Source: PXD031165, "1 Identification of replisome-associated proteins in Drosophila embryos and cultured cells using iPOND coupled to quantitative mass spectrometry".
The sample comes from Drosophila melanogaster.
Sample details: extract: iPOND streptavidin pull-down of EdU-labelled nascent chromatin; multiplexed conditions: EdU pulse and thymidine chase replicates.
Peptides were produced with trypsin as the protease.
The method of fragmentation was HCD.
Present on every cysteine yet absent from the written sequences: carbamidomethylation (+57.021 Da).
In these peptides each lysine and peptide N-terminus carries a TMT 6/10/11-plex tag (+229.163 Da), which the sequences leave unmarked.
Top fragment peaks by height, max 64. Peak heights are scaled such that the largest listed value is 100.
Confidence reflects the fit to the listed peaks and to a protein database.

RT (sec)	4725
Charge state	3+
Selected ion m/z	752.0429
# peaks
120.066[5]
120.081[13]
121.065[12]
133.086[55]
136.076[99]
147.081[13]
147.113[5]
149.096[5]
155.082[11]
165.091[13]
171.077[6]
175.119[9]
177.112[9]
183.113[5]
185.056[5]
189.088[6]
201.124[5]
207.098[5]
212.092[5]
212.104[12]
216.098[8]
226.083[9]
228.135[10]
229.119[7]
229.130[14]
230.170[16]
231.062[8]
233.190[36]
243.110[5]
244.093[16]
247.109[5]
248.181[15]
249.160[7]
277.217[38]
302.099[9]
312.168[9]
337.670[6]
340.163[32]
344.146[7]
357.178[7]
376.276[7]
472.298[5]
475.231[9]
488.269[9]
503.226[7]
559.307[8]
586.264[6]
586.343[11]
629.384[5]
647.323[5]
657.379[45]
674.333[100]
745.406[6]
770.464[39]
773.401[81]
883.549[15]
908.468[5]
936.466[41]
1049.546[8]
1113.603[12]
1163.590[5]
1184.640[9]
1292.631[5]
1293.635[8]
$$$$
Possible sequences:
1. SGNADVYLNEIPGGQYTNL (0.85)
Mods: only the fixed ones
Molecular formula: C96[13C]4H153N24[15N]O34
Monoisotopic mass: 2253.1116 Da
Precursor error: -2.1 ppm
Intensity explained: 46%
Backbone bonds with an ion: 8 of 18
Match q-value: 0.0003
Termini: one end was not made by the enzyme
Order not shown by the fragments: S1-N3, I11-L19
Fragment annotation:
immonium Y	136.08
internal PGG	212.10
y2-18	228.14
y2-17	229.12
whole tag	230.17
internal GNA	243.11
internal PGGQ	340.16
internal LNE	357.18
b3	488.27
internal PGGQY	503.23
b4	559.31
b5	674.33
a6	745.41
b6	773.40
a7	908.47
b7	936.47
b8	1049.55
b9	1163.59
b10	1292.63
b10 isotope	1293.64